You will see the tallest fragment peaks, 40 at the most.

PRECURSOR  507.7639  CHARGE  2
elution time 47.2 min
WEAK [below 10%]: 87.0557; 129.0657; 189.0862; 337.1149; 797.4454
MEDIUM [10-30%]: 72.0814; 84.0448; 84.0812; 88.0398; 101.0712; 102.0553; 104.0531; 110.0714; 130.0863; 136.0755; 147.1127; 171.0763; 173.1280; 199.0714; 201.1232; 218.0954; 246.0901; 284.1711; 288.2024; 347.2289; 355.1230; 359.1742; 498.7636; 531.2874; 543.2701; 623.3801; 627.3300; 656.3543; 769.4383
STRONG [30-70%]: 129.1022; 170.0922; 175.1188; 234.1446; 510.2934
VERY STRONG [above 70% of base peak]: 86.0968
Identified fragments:
immonium L/I: 86.0968
y1-H2O: 129.1022
parent-H2O(2+): 498.7636
a2: 218.0954
immonium K-NH3: 84.0812
immonium Q-NH3: 84.0448
y1: 147.1127
b2: 246.0901
y6: 769.4383
immonium H: 110.0714
y5: 656.3543
y2: 284.1711
y4: 543.2701
immonium Q: 101.0712
immonium M: 104.0531
y1-NH3: 130.0863
b3: 359.1742
a1: 87.0557
Hits:
1) NMLIMQHK - very high
Modifications: none
Molecular formula: C43H75N13O11S2
Mass error: -1.8 ppm
Cleavages seen: 5 of 7
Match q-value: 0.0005
Measured neutral mass: 1013.513 Da
Stretches of unproven order: N1-M2, M5-Q6

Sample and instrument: Species in the dataset: Homo sapiens and Mus musculus. Proteolysis: trypsin. Run on Q Exactive.